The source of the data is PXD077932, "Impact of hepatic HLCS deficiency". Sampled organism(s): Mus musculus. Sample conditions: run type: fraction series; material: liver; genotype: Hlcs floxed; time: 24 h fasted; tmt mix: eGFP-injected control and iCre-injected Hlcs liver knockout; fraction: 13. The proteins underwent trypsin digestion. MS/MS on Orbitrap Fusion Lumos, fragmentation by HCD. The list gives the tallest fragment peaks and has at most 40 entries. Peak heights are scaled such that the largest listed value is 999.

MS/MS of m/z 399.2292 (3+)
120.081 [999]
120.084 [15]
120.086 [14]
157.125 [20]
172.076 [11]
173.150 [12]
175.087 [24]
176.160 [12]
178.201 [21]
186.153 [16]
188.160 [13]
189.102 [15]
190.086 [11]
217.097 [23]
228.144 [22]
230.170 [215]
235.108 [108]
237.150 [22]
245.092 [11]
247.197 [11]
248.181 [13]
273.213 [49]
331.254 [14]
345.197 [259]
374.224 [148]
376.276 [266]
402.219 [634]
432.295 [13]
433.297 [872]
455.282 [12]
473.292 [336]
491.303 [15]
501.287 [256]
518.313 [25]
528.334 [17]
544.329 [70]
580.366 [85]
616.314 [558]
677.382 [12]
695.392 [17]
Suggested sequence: [TMT6plex]-DGVDFGK[TMT6plex] (99%)
PTMs: a TMT 6/10/11-plex tag on the N-terminus and a TMT 6/10/11-plex tag on K7
Molecular formula: C48[13C]8H88N10[15N]2O16
Calculated monoisotopic mass: 1194.6650 Da
Bonds covered: 6 of 6
Organism: Mus musculus
Precursor neutral mass: 1194.666 Da
Residues the ladder does not order: none
Fragment assignments:
  120.081 imm F
  230.170 tag ion
  345.197 b(1)
  374.224 a(2)
  376.276 y(1)
  402.219 b(2)
  433.297 y(2)
  473.292 a(3)
  501.287 b(3)
  580.366 y(3)
  616.314 b(4)
  677.382 y(4)-H2O
  695.392 y(4)